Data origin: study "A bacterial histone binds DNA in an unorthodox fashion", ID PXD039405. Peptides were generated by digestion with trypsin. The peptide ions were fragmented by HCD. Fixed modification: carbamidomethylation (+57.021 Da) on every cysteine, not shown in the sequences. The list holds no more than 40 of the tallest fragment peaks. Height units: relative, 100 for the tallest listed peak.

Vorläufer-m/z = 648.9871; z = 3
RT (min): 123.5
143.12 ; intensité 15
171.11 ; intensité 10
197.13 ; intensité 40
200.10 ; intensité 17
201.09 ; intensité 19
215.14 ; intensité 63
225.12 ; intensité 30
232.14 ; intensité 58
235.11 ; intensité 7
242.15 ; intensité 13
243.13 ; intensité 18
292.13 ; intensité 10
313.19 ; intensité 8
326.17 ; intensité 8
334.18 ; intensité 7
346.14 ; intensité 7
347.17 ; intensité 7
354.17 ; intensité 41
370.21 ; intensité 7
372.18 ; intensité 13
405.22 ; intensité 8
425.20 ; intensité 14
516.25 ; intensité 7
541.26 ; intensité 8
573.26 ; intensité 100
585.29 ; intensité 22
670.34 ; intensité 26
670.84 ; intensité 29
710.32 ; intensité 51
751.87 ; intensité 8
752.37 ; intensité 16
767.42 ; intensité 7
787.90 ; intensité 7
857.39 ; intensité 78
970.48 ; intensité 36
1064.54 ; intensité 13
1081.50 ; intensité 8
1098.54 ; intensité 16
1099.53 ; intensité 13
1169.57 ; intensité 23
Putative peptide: ELEAYGIAQIFHPEDGR, 0.99
Modifications: none
Chemical formula: C87H129N23O28
Intensity explained: 87%
Backbone bonds with an ion: 12 of 16
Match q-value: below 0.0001
Taxon: Bdellovibrio bacteriovorus
Neutral mass: 1943.939 Da
Peak identities: y5+ (573.26), y7+ (857.39), a2+ (215.14), y2+ (232.14), y6+ (710.32), b3-H2O+ (354.17), y8+ (970.48), b2-H2O+ (225.12), y12++ isotope (670.84), y12++ (670.34), y10+ (1169.57), y10++ (585.29), int(EA) (201.09), b2+ (243.13), int(AQ) (200.10), y9+ (1098.54), int(GI-CO) (143.12), b4-H2O+ (425.20), b3+ (372.18), int(QI) (242.15), int(AYG) (292.13), int(GI) (171.11), y9-NH3++ (541.26), int(IAQ) (313.19), int(AYGI) (405.22), y9-NH3+ (1081.50), y13++ (751.87), int(GIAQ) (370.21), int(YGI) (334.18), int(AY) (235.11), y3+ (347.17)